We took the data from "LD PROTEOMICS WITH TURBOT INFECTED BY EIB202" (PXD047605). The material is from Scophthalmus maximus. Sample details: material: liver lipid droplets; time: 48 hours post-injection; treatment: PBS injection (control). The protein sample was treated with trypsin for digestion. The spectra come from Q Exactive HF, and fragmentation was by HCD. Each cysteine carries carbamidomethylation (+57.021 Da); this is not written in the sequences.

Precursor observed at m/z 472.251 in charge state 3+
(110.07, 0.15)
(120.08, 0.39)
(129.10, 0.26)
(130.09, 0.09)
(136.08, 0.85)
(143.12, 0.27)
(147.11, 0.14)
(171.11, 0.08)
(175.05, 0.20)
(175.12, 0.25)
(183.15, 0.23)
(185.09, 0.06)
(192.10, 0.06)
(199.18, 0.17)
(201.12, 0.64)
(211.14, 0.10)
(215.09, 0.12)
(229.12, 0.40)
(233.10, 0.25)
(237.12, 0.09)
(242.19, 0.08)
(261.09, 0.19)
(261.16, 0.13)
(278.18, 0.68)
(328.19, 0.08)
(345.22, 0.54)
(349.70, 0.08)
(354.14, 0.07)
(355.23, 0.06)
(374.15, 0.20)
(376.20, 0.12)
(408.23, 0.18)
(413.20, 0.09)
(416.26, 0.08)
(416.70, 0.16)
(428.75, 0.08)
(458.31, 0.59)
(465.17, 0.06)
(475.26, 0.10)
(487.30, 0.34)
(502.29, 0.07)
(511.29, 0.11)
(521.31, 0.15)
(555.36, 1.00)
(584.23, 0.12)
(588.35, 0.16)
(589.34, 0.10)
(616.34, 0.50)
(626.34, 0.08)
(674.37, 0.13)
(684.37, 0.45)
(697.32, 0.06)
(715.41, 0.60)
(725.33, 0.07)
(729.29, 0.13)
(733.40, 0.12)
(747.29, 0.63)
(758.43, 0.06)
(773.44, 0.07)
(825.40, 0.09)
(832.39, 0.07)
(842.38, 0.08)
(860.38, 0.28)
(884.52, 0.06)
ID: YTEHTDIPLGIR
Confidence: 99%
Modified residues: none; Molecular formula: C63H99N17O20; Precursor neutral mass: 1413.731 Da
Fragment assignments: 555.36 -> y5; 136.08 -> Imm-Y; 278.18 -> y5²⁺; 201.12 -> int. DI-CO; 747.29 -> b6; 458.31 -> y4; 345.22 -> y3; 229.12 -> int. DI; 860.38 -> b7; 143.12 -> int. LG-CO; 175.12 -> y1; 183.15 -> int. IP-CO; 374.15 -> b6²⁺; 110.07 -> Imm-H; 511.29 -> y9²⁺; 211.14 -> int. IP; 237.12 -> a2; 626.34 -> y11²⁺; 328.19 -> y3-NH3; 171.11 -> int. LG; 354.14 -> int. HTD; 502.29 -> y9-H2O²⁺; 884.52 -> y8
Apparently also in the isolation window: LLQLVGSGR (2+), giving 355.23 -> b3; 376.20 -> y4; 475.26 -> y5; 588.35 -> y6